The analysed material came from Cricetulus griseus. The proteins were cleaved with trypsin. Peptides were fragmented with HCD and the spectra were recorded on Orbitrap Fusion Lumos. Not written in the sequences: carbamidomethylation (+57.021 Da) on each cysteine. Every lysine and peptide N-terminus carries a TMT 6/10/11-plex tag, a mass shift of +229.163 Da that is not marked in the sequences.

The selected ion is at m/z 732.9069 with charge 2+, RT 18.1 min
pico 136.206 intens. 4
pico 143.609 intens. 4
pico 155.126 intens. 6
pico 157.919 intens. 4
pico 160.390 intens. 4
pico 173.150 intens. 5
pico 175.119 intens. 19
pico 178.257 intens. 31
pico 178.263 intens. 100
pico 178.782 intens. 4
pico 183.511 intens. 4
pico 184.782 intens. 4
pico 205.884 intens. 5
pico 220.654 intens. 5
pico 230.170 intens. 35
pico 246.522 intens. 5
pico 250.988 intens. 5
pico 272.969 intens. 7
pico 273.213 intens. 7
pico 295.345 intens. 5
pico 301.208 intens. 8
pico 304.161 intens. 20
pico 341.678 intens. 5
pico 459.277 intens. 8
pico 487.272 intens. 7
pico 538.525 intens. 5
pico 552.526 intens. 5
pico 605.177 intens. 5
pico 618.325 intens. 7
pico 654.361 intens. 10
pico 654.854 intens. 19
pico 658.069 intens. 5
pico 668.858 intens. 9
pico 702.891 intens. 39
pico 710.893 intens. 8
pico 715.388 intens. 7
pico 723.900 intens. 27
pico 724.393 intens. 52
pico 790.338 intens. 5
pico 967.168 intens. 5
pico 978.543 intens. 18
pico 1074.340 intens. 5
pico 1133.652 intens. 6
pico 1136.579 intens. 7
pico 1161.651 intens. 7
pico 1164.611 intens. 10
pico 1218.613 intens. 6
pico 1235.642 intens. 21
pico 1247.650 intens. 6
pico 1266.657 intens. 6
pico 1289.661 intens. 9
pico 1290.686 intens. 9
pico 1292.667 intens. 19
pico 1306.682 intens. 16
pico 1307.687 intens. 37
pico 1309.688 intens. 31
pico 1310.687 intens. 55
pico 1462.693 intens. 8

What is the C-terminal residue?
Arginine (R).

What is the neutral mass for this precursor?
It is 1463.799 Da, since (m/z − 1.00728) × 2 gives that value.

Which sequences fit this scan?
  AGESTKEER	0.90

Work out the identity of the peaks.
175.119 [y1], 230.170 [tag ion], 273.213 [a1], 301.208 [b1], 304.161 [y2], 459.277 [a3], 487.272 [b3], 723.900 [p-H2O(2+)], 724.393 [p-NH3(2+)], 978.543 [y6], 1133.652 [a7], 1161.651 [b7], 1164.611 [y8], 1290.686 [b8]